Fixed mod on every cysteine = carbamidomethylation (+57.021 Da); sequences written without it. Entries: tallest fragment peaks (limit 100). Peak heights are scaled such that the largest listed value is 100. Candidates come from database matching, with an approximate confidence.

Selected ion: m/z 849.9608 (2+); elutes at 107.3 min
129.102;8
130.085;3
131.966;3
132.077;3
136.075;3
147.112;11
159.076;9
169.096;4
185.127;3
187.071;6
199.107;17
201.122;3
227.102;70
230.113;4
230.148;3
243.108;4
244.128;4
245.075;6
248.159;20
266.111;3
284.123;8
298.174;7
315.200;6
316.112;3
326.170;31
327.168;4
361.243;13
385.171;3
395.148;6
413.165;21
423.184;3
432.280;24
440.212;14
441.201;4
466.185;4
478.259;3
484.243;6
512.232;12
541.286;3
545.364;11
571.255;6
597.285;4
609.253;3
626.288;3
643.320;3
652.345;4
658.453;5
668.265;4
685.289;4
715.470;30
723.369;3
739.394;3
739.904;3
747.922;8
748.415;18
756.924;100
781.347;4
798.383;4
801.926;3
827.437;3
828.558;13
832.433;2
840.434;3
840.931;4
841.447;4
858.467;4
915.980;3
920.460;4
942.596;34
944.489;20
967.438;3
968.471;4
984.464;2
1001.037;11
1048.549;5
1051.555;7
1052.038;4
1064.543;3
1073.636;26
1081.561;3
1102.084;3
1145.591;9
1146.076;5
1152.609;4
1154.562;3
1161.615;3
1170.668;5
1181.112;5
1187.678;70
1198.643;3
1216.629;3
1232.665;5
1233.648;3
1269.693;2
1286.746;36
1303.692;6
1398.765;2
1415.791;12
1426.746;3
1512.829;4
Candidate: DAPEVNMNLGLIALTK
Reliability: 0.99
Mods: none
Monoisotopic mass: 1697.9022 Da
Precursor error: +2.8 ppm
Intensity explained: 71%
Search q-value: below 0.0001
Peak labels: 129.102 y1-H2O, 130.085 y1-NH3, 147.112 y1, 159.076 a2, 169.096 internal AP, 185.127 internal IA, 187.071 b2, 199.107 internal PE-CO, 227.102 internal PE, 230.148 y2-H2O, 248.159 y2, 266.111 b3-H2O, 284.123 b3, 326.170 internal PEV, 361.243 y3, 385.171 a4, 413.165 b4, 432.280 y4, 440.212 internal PEVN, 512.232 b5, 545.364 y5, 571.255 internal PEVNM, 609.253 b6-NH3, 658.453 y6, 715.470 y7, 747.922 y14-H2O++, 748.415 y14-NH3++, 756.924 y14++, 828.558 y8, 841.447 precursor-NH3++, 942.596 y9, 1073.636 y10, 1187.678 y11, 1286.746 y12, 1398.765 y13-NH3, 1415.791 y13, 1512.829 y14

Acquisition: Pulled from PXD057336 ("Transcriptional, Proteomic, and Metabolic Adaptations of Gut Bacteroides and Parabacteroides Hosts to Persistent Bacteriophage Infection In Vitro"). Cleaved with trypsin. Spectra were acquired by HCD fragmentation; the instrument was Orbitrap Exploris 480.